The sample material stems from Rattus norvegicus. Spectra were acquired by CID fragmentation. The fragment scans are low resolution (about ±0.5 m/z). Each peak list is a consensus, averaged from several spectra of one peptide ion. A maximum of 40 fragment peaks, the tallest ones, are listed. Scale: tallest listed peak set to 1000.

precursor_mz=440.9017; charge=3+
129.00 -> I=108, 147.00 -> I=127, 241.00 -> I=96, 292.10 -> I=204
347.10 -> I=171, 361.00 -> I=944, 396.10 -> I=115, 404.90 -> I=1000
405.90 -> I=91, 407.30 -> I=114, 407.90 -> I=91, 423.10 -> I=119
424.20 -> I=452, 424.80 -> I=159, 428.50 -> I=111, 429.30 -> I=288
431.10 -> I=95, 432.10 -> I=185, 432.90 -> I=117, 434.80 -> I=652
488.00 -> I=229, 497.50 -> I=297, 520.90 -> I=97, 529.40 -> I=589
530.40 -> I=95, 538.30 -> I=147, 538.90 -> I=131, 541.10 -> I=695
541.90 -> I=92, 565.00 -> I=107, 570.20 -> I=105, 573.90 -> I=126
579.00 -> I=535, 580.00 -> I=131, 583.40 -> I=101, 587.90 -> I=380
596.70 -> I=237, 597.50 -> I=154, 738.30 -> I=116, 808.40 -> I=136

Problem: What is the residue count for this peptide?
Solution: 13 amino acid residues.

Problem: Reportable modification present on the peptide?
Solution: Yes. To report: cyclisation to pyroglutamate on E1.

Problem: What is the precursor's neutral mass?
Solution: That works out to 1319.683 Da: (m/z − 1.00728) × 3.

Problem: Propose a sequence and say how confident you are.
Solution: E(-18.01)ESGKPGAHVTVK
Confidence in the match: 0.99
Other candidates: none found

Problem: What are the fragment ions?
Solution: 404.90: y8++; 361.00: y11+++; 541.10: y11++; 434.80: precursor-H2O+++; 529.40: b11-H2O++; 579.00: b12-H2O++; 587.90: b12++; 497.50: y10++; 429.30: b9-H2O++ or y4-NH3; 488.00: b10++; 292.10: y5++; 347.10: y3; 538.30: b11++; 808.40: y8; 147.00: y1; 738.30: b8; 129.00: y1-H2O; 583.40: y5; 241.00: b2

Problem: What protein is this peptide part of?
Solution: Heterogeneous nuclear ribonucleoproteins A2/B1 (Hnrnpa2b1, A7VJC2), residues 100 to 112.

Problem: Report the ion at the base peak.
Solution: m/z 404.90 corresponds to y8++, i.e. the last 8 residues (PGAHVTVK), charge 2+.